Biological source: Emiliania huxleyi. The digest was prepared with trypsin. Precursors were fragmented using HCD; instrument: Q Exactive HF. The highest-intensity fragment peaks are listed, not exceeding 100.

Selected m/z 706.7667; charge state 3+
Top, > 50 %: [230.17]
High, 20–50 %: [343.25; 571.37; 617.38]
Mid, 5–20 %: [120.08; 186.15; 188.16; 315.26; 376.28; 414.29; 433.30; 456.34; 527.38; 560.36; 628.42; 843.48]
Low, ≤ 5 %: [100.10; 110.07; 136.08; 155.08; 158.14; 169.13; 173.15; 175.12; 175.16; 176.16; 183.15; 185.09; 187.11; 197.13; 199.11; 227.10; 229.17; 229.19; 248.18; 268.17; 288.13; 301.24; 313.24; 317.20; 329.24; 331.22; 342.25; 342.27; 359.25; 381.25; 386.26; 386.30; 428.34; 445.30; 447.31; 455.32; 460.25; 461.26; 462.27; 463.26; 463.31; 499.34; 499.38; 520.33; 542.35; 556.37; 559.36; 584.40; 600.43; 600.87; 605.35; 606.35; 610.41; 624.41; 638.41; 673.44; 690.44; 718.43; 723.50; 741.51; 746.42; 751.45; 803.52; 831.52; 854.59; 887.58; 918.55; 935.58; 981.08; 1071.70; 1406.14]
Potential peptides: {"(+229.16)-LLDFLSK(+229.16)PEPSGK(+229.16)": "99%"}
Chemical formula: C90[13C]12H167N18[15N]3O26 | Theoretical neutral mass: 2117.2705 Da | Mass error: +3.7 ppm | Intensity explained: 61% | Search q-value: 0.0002 | Protein: HMG box domain-containing protein (EHUX00137_LOCUS27132, A0A7S3WLN6) | Measured neutral mass: 2117.278 Da
Assignments: y1 +K(+229.16) = 376.28 | y2 +G = 433.30 | y3 +S = 520.33 | y4 +P = 617.38 | y5 +E = 746.42 | y6 +P = 843.48 | y7^2+ +K(+229.16) = 600.87 | b1 +(+229.16)-L = 343.25 | b2 +L = 456.34 | b3 +D = 571.37 | b4 +F = 718.43 | b5 +L = 831.52 | b6 +S = 918.55 | b7^2+ +K(+229.16) = 638.41 | b9^2+ +PE = 751.45 | y1-17 = 359.25 | a1 = 315.26 | a2 = 428.34 | a4 = 690.44 | a5 = 803.52 | internal SK(+229.16)P = 542.35 | imm(F) = 120.08 | tag ion = 230.17